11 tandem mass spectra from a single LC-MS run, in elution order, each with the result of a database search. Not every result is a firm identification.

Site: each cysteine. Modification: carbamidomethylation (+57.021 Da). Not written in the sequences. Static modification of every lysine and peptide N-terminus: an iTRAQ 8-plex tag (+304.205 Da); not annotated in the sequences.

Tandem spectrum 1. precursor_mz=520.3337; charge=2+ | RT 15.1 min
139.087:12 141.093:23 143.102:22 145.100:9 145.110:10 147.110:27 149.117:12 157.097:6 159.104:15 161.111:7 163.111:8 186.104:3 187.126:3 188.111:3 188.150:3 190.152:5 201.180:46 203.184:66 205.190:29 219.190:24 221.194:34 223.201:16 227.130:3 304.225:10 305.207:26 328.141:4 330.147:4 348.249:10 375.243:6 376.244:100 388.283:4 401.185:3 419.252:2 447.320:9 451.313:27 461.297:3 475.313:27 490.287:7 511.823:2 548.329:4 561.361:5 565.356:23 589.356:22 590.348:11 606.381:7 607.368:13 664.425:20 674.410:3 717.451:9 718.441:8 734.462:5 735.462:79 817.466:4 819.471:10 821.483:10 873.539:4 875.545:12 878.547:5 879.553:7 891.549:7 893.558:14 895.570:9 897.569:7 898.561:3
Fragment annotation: none
Proposed peptide: no reliable match
Neutral mass: 1038.653 Da

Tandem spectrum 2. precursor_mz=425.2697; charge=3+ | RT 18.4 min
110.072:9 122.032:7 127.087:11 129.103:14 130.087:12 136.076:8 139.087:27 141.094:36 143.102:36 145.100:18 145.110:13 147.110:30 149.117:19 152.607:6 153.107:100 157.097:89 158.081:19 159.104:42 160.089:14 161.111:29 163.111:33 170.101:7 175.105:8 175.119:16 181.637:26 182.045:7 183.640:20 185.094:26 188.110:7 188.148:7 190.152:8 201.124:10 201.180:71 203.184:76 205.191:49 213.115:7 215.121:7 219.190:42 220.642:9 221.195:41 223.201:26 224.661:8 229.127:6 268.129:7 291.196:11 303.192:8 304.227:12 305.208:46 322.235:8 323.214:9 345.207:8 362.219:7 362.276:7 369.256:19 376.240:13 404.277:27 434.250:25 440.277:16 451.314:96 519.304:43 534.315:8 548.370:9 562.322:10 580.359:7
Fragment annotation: none
Proposed peptide: no peptide assigned
Neutral mass: 1272.787 Da

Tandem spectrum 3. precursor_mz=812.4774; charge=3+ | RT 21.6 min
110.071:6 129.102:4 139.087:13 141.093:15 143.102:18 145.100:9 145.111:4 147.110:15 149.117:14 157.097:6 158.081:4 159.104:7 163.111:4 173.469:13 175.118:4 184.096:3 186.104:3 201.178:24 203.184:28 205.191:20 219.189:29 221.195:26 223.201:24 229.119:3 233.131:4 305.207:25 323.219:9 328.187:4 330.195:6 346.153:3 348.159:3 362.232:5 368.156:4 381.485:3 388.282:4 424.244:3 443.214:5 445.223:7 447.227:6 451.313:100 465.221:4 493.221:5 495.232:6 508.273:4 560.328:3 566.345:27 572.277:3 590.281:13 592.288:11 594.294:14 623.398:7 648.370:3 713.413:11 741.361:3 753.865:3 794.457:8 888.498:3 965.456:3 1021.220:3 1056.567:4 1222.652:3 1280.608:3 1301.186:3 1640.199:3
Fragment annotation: none
Proposed peptide: unknown
Neutral mass: 2434.410 Da

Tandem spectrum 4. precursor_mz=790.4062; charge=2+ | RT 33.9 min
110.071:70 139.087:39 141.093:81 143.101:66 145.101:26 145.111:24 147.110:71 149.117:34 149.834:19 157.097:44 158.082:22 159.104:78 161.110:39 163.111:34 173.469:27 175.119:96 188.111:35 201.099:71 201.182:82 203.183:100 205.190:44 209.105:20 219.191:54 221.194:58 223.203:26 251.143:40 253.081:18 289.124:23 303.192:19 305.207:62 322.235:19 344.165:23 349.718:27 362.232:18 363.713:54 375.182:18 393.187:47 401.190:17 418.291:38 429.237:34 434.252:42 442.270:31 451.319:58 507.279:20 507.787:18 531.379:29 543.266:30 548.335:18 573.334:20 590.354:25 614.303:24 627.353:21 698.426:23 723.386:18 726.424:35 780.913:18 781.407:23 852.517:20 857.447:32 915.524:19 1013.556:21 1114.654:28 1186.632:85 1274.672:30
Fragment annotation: none
Proposed peptide: unassigned
Neutral mass: 1578.798 Da

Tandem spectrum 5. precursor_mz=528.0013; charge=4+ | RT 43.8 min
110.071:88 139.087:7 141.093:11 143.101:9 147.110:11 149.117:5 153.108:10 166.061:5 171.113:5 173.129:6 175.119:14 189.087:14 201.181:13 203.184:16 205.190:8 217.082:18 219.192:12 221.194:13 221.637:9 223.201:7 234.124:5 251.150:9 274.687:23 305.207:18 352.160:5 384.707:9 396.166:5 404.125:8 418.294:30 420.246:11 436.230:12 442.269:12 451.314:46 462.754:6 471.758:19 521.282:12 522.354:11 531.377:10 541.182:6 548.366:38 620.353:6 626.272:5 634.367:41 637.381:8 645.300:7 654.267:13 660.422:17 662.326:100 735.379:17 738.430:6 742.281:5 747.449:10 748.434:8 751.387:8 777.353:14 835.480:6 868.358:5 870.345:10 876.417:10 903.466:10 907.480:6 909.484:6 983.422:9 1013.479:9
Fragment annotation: none
Proposed peptide: not identified
Neutral mass: 2107.976 Da

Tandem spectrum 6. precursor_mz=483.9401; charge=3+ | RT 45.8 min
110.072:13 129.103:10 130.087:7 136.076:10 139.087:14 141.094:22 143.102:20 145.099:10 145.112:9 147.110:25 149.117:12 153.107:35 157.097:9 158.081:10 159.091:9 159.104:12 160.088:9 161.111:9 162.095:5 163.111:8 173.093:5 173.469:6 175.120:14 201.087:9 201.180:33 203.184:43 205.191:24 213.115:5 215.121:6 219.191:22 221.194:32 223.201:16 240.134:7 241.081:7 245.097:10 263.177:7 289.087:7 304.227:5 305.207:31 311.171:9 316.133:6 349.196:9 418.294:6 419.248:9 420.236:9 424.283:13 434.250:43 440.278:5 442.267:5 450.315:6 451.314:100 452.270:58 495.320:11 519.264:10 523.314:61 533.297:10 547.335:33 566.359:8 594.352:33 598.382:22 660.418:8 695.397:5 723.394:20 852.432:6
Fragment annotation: 424.28 is a1, 451.31 is y1, 495.32 is a2, 523.31 is b2, 566.36 is a3, 594.35 is b3, 598.38 is y2, 695.40 is a4, 723.39 is b4, 852.43 is b5
Proposed peptide: FAAEEFK
Confidence in the match: 80%
Alternatives: none found
Neutral mass: 1448.798 Da

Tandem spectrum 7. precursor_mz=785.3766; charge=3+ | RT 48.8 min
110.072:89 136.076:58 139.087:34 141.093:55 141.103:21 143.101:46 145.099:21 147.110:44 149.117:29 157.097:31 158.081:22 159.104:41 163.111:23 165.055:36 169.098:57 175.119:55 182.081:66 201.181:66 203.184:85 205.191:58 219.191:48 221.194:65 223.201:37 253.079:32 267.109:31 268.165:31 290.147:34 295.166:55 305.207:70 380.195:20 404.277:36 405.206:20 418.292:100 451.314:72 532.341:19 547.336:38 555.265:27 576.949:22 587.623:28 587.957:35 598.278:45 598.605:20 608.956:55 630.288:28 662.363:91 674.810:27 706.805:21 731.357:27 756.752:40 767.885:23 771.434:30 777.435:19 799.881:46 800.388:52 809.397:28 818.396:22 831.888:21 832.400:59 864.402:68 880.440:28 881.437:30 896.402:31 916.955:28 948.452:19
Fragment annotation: none
Proposed peptide: none found
Neutral mass: 2353.108 Da

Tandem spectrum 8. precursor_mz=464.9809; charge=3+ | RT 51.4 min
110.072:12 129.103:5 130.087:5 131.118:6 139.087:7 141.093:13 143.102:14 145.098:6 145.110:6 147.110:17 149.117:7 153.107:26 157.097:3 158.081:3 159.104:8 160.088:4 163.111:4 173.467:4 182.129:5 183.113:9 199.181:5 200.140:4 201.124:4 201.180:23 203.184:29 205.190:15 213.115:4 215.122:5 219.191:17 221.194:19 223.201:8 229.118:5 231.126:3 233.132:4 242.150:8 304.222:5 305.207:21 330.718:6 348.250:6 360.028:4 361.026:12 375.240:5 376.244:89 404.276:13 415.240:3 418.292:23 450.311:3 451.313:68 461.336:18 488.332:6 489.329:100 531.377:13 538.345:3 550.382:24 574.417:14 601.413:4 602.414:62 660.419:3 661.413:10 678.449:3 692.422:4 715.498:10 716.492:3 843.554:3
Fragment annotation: 242.15 is ALG internal, 418.29 is b1, 451.31 is y1, 488.33 is y7++, 531.38 is b2, 550.38 is y2, 574.42 is a3, 602.41 is b3, 661.41 is y4-NH3, 678.45 is y4, 715.50 is b4, 843.55 is b6
Proposed peptide: LLALGAVK
Confidence in the match: 85%
Alternatives: none found
Modified residues: only the fixed ones
Molecular formula: C51[13C]14H117N15[15N]2O15
Intensity explained: 28%
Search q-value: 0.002
Neutral mass: 1391.921 Da
Order not shown by the fragments: G5-A6

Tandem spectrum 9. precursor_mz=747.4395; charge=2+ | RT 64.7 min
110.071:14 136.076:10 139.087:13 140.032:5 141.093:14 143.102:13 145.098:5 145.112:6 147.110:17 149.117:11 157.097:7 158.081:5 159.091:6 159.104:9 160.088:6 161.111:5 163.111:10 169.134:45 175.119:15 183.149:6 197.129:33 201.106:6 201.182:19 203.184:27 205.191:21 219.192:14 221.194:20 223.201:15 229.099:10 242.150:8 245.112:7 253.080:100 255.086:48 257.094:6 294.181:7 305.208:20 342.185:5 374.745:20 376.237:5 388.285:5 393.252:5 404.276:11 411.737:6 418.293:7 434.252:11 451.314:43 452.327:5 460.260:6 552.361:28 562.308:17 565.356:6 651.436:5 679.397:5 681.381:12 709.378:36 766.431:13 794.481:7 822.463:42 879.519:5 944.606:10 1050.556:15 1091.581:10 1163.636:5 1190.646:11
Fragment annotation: none
Proposed peptide: no peptide assigned
Neutral mass: 1492.864 Da

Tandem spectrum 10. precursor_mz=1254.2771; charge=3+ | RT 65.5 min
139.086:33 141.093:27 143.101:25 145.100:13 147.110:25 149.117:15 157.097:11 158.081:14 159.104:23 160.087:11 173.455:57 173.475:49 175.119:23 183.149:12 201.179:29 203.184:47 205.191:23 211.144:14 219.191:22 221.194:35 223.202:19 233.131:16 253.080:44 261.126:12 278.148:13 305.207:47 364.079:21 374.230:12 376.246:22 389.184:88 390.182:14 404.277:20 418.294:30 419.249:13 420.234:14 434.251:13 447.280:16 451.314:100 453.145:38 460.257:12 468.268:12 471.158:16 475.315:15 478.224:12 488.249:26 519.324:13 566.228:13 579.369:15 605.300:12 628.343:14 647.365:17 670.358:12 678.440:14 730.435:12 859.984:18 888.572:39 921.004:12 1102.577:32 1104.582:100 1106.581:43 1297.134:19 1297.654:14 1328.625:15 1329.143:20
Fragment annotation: none
Proposed peptide: unidentified
Neutral mass: 3759.809 Da

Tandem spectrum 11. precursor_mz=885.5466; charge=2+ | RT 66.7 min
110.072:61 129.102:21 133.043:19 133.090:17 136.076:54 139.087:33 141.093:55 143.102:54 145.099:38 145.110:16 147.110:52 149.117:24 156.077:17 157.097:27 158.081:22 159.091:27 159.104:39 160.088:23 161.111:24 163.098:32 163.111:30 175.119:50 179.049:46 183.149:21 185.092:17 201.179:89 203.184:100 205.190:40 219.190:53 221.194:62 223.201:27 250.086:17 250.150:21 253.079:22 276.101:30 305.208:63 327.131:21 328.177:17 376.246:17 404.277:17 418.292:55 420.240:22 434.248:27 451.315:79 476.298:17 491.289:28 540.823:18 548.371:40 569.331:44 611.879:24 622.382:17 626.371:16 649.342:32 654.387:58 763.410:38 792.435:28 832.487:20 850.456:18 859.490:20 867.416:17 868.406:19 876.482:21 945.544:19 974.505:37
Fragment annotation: none
Proposed peptide: not identified
Neutral mass: 1769.079 Da

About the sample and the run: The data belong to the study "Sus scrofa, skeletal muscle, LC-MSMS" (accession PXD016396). The sample was taken from Sus scrofa domesticus. Muscle lysed in SDS/urea buffer with PMSF, reduced with TCEP, alkylated with iodoacetamide, trypsin digested, iTRAQ 8-plex labelled, pooled and fractionated; nano-LC-MS/MS on an Orbitrap instrument. Experimental condition: run type: fraction series; strain: Duroc x Landrace x Large White crossbred; material: longissimus dorsi skeletal muscle; multiplexed diets: control (1.31% lysine), lysine deficiency (0.83% lysine), lysine rescue, pooled reference; fraction: 10. Enzyme: trypsin. The instrument in this experiment was Orbitrap Fusion; ions were fragmented by HCD.